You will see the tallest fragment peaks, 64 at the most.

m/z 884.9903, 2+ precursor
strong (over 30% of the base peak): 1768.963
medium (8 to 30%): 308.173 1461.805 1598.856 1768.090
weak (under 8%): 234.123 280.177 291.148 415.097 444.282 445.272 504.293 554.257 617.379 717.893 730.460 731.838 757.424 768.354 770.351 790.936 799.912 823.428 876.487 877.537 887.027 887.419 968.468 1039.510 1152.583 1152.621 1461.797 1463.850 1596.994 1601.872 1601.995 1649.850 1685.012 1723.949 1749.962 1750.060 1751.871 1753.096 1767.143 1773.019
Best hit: [Carbamidomethyl]-LHPVILASIVDSYER (80%); alternatively LH[Carbamidomethyl]PVILASIVDSYER (5%)
Protein match: Eukaryotic translation initiation factor 3 subunit F (Eif3f, Q9DCH4)
Residues: 98-112
Ion assignments (best match): {"280.18": "a2", "308.17": "b2", "504.29": "b4", "554.26": "y4", "617.38": "b5", "730.46": "b6", "768.35": "y6", "790.94": "y14-18^2", "968.47": "y8", "1039.51": "y9", "1152.58": "y10", "1461.80": "y13", "1598.86": "y14", "1768.96": "parent"}

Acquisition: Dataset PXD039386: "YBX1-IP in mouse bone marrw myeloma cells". The sample is from Mus musculus. Proteins interacting with YBX1 were immunoprecipitated from total lysate of mouse bone marrow myeloma cells using a YBX1 antibody and identified by mass spectrometry. Conditions of this sample: material: bone marrow myeloma cells; treatment: immunoprecipitation with anti-YBX1 antibody; extract: YBX1 immunoprecipitate, in-gel trypsin digest. Enzymatic digestion was performed using trypsin. Spectra from Q Exactive HF, fragmentation method CID.